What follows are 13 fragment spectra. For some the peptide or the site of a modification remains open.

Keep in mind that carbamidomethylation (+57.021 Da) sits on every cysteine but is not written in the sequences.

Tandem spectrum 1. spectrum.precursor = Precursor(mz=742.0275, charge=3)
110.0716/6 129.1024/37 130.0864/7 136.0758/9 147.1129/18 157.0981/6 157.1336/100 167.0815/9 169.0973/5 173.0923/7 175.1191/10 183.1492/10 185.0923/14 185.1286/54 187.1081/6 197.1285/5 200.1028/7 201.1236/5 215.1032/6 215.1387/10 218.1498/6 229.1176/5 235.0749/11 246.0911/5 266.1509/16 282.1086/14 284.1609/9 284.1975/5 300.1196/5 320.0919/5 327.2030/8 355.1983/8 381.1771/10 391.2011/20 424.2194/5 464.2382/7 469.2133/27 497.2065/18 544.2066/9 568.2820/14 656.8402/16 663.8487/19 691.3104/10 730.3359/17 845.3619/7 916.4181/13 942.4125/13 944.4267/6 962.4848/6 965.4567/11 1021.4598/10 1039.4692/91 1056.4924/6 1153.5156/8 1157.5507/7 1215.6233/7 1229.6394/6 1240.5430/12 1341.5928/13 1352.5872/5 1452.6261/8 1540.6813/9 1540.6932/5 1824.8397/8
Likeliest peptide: AIVDPSVAQTSNPPDHETSEK selected as M+2 99%
Mods: none
Formula: C93H148N26O37
Annotation: 110.07 is immonium H, 129.10 is y1-H2O, 130.09 is y1-NH3, 147.11 is y1, 157.10 is PS-CO internal, 157.13 is a2, 167.08 is PS-H2O internal, 169.10 is SV-H2O internal, 173.09 is y3-H2O++, 185.09 is PS internal, 185.13 is b2, 187.11 is SV internal, 200.10 is AQ internal, 215.10 is VD internal, 266.15 is PSV-H2O internal, 282.11 is DPS-H2O internal, 284.16 is PSV internal, 284.20 is b3, 300.12 is DPS internal, 355.20 is PSVA internal, 464.24 is y4, 730.34 is y6, 845.36 is y7, 942.41 is y8, 1021.46 is y9-H2O, 1039.47 is y9, 1153.52 is y10, 1240.54 is y11, 1341.59 is y12, 1452.63 is y13-NH3, 1540.69 is y14

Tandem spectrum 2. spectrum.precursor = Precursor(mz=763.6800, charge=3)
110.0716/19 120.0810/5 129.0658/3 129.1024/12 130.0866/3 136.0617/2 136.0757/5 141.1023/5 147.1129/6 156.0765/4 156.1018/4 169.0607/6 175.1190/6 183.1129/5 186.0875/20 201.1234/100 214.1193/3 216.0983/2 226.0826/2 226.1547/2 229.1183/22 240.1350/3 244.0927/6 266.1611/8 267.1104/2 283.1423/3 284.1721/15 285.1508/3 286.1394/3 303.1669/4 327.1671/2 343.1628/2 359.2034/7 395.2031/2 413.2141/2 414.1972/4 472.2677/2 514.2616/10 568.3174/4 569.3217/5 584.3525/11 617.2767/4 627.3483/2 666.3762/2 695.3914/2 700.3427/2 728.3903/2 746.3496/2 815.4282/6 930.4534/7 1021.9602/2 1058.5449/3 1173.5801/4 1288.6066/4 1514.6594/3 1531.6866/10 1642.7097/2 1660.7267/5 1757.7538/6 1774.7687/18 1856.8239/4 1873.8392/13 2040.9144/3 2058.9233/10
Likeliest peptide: DIGQVNENEDDKDSTITEHK selected as M+2 65%; DIGQVN(deam)ENEDDKDSTITEHK selected as M+1 25%
Annotation (top candidate): 110.07 is immonium H, 129.10 is y1-H2O, 130.09 is y1-NH3, 147.11 is y1, 186.09 is GQ internal, 201.12 is a2, 214.12 is VN internal, 216.10 is NE-CO internal, 226.08 is NE-H2O internal, 229.12 is b2, 244.09 is NE internal, 266.16 is y2-H2O, 267.11 is EH internal, 284.17 is y2, 286.14 is b3, 343.16 is VNE internal, 395.20 is y3-H2O, 413.21 is y3, 414.20 is b4, 514.26 is y4, 627.35 is y5, 728.39 is y6, 815.43 is y7, 930.45 is y8, 1058.54 is y9, 1173.58 is y10, 1288.61 is y11, 1514.66 is y13-NH3, 1531.69 is y13, 1660.73 is y14, 1757.75 is y15-NH3, 1774.77 is y15, 1856.82 is b17-H2O, 1873.84 is y16, 2040.91 is y18-H2O, 2058.92 is y18

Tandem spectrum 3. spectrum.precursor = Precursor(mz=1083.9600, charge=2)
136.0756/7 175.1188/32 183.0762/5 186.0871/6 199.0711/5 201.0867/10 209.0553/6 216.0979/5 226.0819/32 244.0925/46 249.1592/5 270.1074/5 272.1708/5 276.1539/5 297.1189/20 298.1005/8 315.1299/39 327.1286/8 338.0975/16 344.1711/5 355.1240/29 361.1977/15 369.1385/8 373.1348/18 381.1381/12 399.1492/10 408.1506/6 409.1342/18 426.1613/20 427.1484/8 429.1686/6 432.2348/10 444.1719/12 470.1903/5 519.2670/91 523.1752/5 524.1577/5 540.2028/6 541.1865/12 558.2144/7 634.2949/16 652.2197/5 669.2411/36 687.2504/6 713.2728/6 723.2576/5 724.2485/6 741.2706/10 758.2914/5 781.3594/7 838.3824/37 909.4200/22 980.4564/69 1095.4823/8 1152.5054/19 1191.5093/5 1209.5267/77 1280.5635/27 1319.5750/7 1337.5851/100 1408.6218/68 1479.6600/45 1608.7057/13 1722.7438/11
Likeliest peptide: ENEANEAAGAGGDAAGFDSAWR selected as M+1 99%
Mods: none
Formula: C89H128N28O36
Annotation: 175.12 is y1, 183.08 is EA-H2O internal, 186.09 is AN internal, 201.09 is EA internal, 216.10 is a2, 226.08 is b2-H2O, 244.09 is b2, 297.12 is NEA-H2O internal, 315.13 is NEA internal, 344.17 is y2-NH3, 355.12 is b3-H2O, 361.20 is y2, 373.13 is b3, 426.16 is b4-H2O, 427.15 is b4-NH3, 432.23 is y3, 444.17 is b4, 519.27 is y4, 540.20 is b5-H2O, 541.19 is b5-NH3, 558.21 is b5, 634.29 is y5, 669.24 is b6-H2O, 687.25 is b6, 741.27 is b7-NH3, 758.29 is b7, 781.36 is y6, 838.38 is y7, 909.42 is y8, 980.46 is y9, 1095.48 is y10, 1152.51 is y11, 1191.51 is y12-H2O, 1209.53 is y12, 1280.56 is y13, 1319.58 is y14-H2O, 1337.59 is y14, 1408.62 is y15, 1479.66 is y16, 1608.71 is y17, 1722.74 is y18

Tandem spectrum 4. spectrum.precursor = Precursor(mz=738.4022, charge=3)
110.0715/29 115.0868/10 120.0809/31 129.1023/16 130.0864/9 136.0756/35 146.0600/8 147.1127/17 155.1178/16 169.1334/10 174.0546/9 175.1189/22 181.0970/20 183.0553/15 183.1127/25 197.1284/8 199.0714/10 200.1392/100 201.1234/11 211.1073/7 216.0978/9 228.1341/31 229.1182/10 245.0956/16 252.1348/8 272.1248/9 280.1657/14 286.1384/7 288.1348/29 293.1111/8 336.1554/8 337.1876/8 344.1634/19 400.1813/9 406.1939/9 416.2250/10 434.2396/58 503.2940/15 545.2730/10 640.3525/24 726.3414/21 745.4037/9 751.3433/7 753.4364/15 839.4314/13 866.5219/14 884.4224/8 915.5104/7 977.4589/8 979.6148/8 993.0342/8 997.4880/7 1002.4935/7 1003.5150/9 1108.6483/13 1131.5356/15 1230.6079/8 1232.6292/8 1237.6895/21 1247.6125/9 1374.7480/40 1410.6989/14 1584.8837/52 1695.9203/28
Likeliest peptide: NLGDVQPLHEEILLHSQLR selected as M+2 99%
Mods: none
Formula: C97H159N29O30
Annotation: 110.07 is immonium H, 175.12 is y1, 200.14 is a2, 211.11 is b2-NH3, 216.10 is SQ internal, 228.13 is b2, 272.12 is GDV internal, 286.14 is LGD internal, 400.18 is b4, 503.29 is y4, 640.35 is y5, 753.44 is y6, 866.52 is y7, 1108.65 is y9, 1237.69 is y10, 1374.75 is y11, 1584.88 is y13, 1695.92 is y14-NH3

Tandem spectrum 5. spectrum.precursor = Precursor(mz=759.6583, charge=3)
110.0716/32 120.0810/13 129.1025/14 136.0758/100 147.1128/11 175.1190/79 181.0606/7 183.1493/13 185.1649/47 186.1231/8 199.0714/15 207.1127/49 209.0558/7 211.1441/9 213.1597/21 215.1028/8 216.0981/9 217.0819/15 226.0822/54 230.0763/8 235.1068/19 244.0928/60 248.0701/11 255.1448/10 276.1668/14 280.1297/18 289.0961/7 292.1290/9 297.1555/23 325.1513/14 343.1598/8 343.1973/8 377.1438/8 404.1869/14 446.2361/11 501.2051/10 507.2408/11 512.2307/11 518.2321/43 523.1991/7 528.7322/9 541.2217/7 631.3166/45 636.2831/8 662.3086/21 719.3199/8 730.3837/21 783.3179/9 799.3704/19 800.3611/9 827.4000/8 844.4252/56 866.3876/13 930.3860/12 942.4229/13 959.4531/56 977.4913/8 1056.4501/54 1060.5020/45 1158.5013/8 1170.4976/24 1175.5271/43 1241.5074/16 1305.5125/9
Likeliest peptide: YAGEFCQHLNPCHSESSPR selected as M+1 90%
Mods: only the fixed ones
Formula: C95H138N30O32S2
Annotation: 110.07 is immonium H, 120.08 is immonium F, 136.08 is immonium Y, 175.12 is y1, 207.11 is a2, 235.11 is b2, 255.14 is y2-NH3, 292.13 is b3, 446.24 is y4, 528.73 is y9++, 662.31 is y6, 799.37 is y7, 1056.45 is y9, 1170.50 is y10

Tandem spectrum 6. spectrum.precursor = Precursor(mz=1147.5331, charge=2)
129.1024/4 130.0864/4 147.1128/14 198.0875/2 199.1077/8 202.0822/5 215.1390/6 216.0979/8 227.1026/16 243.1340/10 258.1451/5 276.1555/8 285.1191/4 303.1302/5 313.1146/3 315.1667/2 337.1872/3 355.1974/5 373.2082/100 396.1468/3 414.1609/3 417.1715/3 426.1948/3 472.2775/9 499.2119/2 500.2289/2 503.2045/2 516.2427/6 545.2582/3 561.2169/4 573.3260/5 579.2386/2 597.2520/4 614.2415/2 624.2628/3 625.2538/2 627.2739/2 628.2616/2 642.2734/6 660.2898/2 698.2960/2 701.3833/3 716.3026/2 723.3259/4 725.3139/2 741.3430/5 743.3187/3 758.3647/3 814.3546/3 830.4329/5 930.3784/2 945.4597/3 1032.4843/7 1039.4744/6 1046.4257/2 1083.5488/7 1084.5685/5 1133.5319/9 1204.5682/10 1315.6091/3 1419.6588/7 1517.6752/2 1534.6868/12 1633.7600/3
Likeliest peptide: LESNTNVDSQATSDEQTVPEK selected as M+2 99%
Mods: none
Formula: C92H150N26O42
Annotation: 129.10 is y1-H2O, 130.09 is y1-NH3, 147.11 is y1, 198.09 is NT-H2O internal, 199.11 is PE-CO internal, 202.08 is SN internal, 215.14 is a2, 216.10 is NT internal, 227.10 is PE internal, 243.13 is b2, 258.15 is y2-H2O, 276.16 is y2, 285.12 is SNT-H2O internal, 303.13 is SNT internal, 315.17 is TNV internal, 355.20 is y3-H2O, 373.21 is y3, 417.17 is SNTN internal, 426.19 is b4-H2O, 472.28 is y4, 545.26 is b5, 573.33 is y5, 642.27 is b6-NH3, 701.38 is y6, 741.34 is b7-NH3, 758.36 is b7, 830.43 is y7, 945.46 is y8, 1032.48 is y9, 1133.53 is y10, 1204.57 is y11, 1315.61 is y12-NH3, 1419.66 is y13, 1534.69 is y14, 1633.76 is y15

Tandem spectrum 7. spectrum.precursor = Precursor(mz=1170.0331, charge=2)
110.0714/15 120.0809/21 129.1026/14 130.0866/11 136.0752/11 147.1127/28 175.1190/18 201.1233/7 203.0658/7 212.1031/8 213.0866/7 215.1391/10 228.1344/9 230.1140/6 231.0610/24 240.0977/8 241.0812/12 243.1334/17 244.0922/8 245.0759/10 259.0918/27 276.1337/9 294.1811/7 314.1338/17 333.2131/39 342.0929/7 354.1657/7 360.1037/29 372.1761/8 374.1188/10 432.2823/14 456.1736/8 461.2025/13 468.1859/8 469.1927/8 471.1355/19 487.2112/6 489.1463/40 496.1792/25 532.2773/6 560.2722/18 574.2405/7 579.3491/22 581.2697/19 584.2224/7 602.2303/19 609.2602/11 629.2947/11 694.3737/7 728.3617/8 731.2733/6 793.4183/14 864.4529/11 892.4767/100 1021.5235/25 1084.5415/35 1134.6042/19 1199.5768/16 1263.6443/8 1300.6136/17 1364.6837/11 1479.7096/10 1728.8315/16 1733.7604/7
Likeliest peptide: DDEELEQDTELEPTDFVSVK selected as M+1 99%
Mods: none
Formula: C99H152N22O43
Annotation: 120.08 is immonium F, 129.10 is y1-H2O, 130.09 is y1-NH3, 147.11 is y1, 203.07 is a2, 215.14 is EL-CO internal, 231.06 is b2, 241.08 is EE-H2O internal, 243.13 is EL internal, 244.09 is QD internal, 245.08 is DE internal, 259.09 is EE internal, 314.13 is PTD internal, 333.21 is y3, 342.09 is b3-H2O, 354.17 is EEL-H2O internal, 360.10 is b3, 372.18 is EEL internal, 374.12 is DEE internal, 432.28 is y4, 461.20 is PTDF internal, 471.14 is b4-H2O, 489.15 is b4, 560.27 is PTDFV internal, 579.35 is y5, 584.22 is b5-H2O, 602.23 is b5, 694.37 is y6, 731.27 is b6, 892.48 is y8, 1021.52 is y9, 1134.60 is y10, 1263.64 is y11, 1364.68 is y12, 1479.71 is y13

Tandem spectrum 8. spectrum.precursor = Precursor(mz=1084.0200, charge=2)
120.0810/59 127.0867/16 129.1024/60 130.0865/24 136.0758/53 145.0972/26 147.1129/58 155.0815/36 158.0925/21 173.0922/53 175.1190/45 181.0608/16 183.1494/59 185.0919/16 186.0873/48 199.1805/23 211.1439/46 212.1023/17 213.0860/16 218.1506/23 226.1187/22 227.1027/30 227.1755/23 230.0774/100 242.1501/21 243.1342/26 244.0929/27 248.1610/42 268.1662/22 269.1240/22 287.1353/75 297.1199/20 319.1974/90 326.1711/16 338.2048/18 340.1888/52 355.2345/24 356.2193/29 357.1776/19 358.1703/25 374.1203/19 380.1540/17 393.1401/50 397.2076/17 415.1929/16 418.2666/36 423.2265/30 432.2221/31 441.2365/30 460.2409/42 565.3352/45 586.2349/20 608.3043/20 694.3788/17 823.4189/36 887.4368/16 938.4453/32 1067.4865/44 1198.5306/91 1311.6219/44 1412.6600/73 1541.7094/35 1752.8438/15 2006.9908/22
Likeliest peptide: TANAGPLETIMEDEEFVTAK selected as M+1 99%
Mods: none
Formula: C93H148N22O35S
Annotation: 120.08 is immonium F, 129.10 is y1-H2O, 130.09 is y1-NH3, 145.10 is a2, 147.11 is y1, 155.08 is b2-H2O, 158.09 is AN-CO internal, 173.09 is b2, 183.15 is PL-CO internal, 186.09 is AN internal, 211.14 is PL internal, 218.15 is y2, 226.12 is AGP internal, 243.13 is LE internal, 268.17 is GPL internal, 269.12 is b3-H2O, 287.14 is b3, 319.20 is y3, 340.19 is PLE internal, 358.17 is b4, 374.12 is EDE internal, 397.21 is GPLE internal, 415.19 is b5, 418.27 is y4, 441.24 is PLET internal, 565.34 is y5, 608.30 is b7-NH3, 694.38 is y6, 823.42 is y7, 938.45 is y8, 1067.49 is y9, 1198.53 is y10, 1311.62 is y11, 1412.66 is y12, 1541.71 is y13

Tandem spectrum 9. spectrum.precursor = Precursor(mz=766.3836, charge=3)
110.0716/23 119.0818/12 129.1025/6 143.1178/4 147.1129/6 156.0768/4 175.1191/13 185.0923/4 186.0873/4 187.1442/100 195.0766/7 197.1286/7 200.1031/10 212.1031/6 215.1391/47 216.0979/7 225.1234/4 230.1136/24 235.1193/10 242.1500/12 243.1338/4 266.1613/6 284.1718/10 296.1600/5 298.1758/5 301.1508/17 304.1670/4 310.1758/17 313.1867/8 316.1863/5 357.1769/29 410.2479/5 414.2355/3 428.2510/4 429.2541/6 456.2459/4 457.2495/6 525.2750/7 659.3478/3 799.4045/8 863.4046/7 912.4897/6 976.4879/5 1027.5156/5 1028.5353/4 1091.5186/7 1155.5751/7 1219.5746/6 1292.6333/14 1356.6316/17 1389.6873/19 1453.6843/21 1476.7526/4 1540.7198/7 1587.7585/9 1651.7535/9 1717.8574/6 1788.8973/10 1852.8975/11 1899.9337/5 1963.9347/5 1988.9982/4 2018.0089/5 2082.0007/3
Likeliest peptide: TLTQALQSPHQDLGM(ox)QNIER selected as M+1 99%
Mods: oxidation on M15
Formula: C95H158N30O34S
Annotation: 110.07 is immonium H, 175.12 is y1, 185.09 is SP internal, 187.14 is a2, 197.13 is b2-H2O, 200.10 is QA internal, 212.10 is TQ-H2O internal, 215.14 is b2, 216.10 is QS internal, 225.12 is IE-H2O internal, 230.11 is TQ internal, 235.12 is PH internal, 242.15 is LQ internal, 243.13 is IE internal, 298.18 is b3-H2O, 301.15 is TQA internal, 313.19 is QAL internal, 316.19 is b3, 357.18 is QDL internal, 414.24 is LTQA internal, 659.35 is y5, 799.40 is y7-CH4SO, 863.40 is y7, 912.49 is y8-CH4SO, 976.49 is y8, 1027.52 is y9-CH4SO, 1091.52 is y9, 1155.58 is y10-CH4SO, 1219.57 is y10, 1292.63 is y11-CH4SO, 1356.63 is y11, 1389.69 is y12-CH4SO, 1453.68 is y12, 1540.72 is y13, 1651.75 is y14-NH3, 1717.86 is y15-CH4SO, 1788.90 is y16-CH4SO, 1852.90 is y16, 1963.93 is y17-NH3, 2018.01 is y18-CH4SO, 2082.00 is y18

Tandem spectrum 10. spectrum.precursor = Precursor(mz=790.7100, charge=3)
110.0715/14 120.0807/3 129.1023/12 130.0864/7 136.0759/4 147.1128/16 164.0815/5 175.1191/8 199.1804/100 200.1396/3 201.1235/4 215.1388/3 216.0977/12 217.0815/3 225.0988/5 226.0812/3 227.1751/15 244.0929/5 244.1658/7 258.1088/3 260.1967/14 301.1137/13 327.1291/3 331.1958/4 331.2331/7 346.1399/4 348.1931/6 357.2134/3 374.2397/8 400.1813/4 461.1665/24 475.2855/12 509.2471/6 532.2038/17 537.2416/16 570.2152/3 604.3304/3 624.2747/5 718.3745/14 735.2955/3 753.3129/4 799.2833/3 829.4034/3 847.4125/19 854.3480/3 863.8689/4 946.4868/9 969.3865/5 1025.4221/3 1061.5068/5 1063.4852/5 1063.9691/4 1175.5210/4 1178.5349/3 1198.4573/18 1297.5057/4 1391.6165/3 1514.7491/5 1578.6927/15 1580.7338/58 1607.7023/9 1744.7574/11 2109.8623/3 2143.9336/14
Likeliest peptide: LIN(deam)GQVHSETDNDVENETNLK 75%; LINGQVHSETDNDVENETNLK selected as M+1 10%
Annotation (top candidate): 110.07 is immonium H, 129.10 is y1-H2O, 130.09 is y1-NH3, 147.11 is y1, 199.18 is a2, 216.10 is TN internal, 217.08 is SE internal, 225.10 is HS internal, 226.08 is EN-H2O internal, 227.18 is b2, 244.09 is EN internal, 260.20 is y2, 301.11 is N(deam)GQ internal, 357.21 is y3-NH3, 374.24 is y3, 400.18 is N(deam)GQV internal, 475.29 is y4, 604.33 is y5, 718.37 is y6, 829.40 is y7-H2O, 847.41 is y7, 863.87 is y15-H2O++, 946.49 is y8, 1061.51 is y9, 1063.97 is y19-NH3++, 1178.53 is b11-NH3, 1391.62 is y12, 1607.70 is y14, 1744.76 is y15, 2143.93 is y19

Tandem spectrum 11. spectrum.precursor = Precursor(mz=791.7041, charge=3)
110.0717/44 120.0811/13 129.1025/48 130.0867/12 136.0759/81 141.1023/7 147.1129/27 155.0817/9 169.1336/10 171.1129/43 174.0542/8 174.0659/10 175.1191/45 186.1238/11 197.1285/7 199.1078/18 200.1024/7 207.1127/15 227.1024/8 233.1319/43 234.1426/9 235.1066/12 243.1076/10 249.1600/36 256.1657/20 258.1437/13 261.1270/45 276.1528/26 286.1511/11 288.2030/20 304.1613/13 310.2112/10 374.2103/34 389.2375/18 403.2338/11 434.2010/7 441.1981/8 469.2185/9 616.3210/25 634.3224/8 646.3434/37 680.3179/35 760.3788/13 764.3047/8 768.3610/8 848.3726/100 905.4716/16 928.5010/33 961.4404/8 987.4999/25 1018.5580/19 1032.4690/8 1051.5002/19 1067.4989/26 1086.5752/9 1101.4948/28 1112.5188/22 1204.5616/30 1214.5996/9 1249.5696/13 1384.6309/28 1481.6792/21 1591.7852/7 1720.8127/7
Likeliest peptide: LYNNM(ox)EFDESGKPDEVVLEK selected as M+1 90%
Mods: oxidation on M5
Formula: C103H158N24O38S
Annotation: 120.08 is immonium F, 129.10 is y1-H2O, 130.09 is y1-NH3, 136.08 is immonium Y, 147.11 is y1, 249.16 is a2, 258.14 is y2-H2O, 276.15 is y2, 389.24 is y3, 441.20 is PDEV internal, 764.30 is b6-NH3, 928.50 is y8, 1591.79 is y14, 1720.81 is y15

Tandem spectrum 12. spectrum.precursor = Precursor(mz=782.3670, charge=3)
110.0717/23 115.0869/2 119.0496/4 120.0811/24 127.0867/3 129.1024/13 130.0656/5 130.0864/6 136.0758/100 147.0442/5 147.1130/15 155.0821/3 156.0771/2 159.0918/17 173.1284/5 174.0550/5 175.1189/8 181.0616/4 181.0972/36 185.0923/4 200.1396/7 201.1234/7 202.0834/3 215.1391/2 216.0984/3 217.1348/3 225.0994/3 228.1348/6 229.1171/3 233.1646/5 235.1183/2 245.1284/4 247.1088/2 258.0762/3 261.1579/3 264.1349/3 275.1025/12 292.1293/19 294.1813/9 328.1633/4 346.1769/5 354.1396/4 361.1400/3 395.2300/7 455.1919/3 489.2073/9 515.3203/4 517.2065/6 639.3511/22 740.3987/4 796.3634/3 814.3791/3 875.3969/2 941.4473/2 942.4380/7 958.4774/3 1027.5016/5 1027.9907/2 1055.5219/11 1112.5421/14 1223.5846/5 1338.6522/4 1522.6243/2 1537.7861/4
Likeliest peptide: YQYTDHPSIQGPW(diox)TPFTFK 90%
Mods: dioxidation on W13
Formula: C111H149N25O32
Annotation: 110.07 is immonium H, 120.08 is immonium F, 127.09 is GP-CO internal, 129.10 is y1-H2O, 130.09 is y1-NH3, 136.08 is immonium Y, 147.11 is y1, 155.08 is GP internal, 159.09 is immonium W, 173.13 is SI-CO internal, 185.09 is PS internal, 201.12 is SI internal, 217.13 is PF-CO internal, 235.12 is HP internal, 245.13 is PF internal, 264.13 is a2, 275.10 is b2-NH3, 292.13 is b2, 294.18 is y2, 328.16 is TPF-H2O internal, 346.18 is TPF internal, 354.14 is TDH internal, 395.23 is y3, 455.19 is b3, 517.21 is YTDH internal, 639.35 is y5, 740.40 is y6, 941.45 is y7-NH3, 1055.52 is y8, 1112.54 is y9, 1223.58 is y10-NH3

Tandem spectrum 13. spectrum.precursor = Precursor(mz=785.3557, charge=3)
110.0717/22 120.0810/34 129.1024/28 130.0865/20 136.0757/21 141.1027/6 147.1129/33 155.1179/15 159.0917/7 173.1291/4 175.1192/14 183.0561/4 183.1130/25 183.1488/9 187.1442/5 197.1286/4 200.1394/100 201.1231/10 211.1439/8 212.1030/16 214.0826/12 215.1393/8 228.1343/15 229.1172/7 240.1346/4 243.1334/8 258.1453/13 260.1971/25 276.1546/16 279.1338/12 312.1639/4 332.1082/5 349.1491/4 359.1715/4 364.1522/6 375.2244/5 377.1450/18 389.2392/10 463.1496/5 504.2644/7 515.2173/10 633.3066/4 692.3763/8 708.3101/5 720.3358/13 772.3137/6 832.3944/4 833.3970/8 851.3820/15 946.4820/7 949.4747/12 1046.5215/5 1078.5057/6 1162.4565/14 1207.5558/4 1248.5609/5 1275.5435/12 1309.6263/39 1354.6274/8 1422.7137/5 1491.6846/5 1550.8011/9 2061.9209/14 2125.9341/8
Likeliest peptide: NLPNFM(ox)EHFENIMSEDIEK selected as M+1 95%
Mods: oxidation on M6
Formula: C102H153N25O35S2
Annotation: 110.07 is immonium H, 120.08 is immonium F, 129.10 is y1-H2O, 130.09 is y1-NH3, 147.11 is y1, 183.15 is LP-CO internal, 200.14 is a2, 201.12 is DI-CO internal, 211.14 is LP internal, 212.10 is PN internal, 215.14 is IE-CO internal, 228.13 is b2, 229.12 is DI internal, 243.13 is IE internal, 258.15 is y2-H2O, 276.15 is y2, 332.11 is SED internal, 359.17 is PNF internal, 389.24 is y3, 463.15 is MSED internal, 504.26 is y4, 633.31 is y5, 720.34 is y6, 772.31 is PNFM(ox)EH internal, 851.38 is y7, 1078.51 is y9, 1207.56 is y10, 1275.54 is b10, 1354.63 is y11, 1491.68 is y12, 2061.92 is y17-CH4SO, 2125.93 is y17

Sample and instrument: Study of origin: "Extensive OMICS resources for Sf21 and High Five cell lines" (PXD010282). Species in the dataset: Spodoptera frugiperda and Trichoplusia ni. Cell pellets lysed by sonication in RapiGest, reduced/alkylated, TCA precipitated, LysC/trypsin digested, HLB desalted, offline high-pH RP fractionation into 10 pooled fractions; nanoLC-MS/MS DDA HCD on Orbitrap Fusion Lumos. The proteins underwent trypsin digestion. The software merged each recognised isotope cluster into one peak at charge 1.